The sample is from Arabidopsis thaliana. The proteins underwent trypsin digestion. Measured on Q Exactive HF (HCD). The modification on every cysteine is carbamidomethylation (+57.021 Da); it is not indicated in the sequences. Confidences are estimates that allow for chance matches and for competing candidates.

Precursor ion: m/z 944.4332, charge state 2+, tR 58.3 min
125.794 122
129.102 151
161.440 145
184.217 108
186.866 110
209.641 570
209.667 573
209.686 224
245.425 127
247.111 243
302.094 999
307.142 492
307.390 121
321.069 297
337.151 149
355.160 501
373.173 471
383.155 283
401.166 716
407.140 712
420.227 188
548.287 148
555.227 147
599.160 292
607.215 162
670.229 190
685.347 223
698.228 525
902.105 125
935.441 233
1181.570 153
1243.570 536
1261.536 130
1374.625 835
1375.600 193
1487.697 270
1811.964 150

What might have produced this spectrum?
EDGVIMNDETVHQLCK, almost certain

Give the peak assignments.
302.094 -> b3, 1374.625 -> y11, 401.166 -> b4, 1243.570 -> y10, 307.142 -> y2, 373.173 -> a4, 383.155 -> b4-H2O, 1487.697 -> y12, 935.441 -> precursor-H2O²⁺, 685.347 -> y5, 420.227 -> y3, 129.102 -> y1-H2O, 548.287 -> y4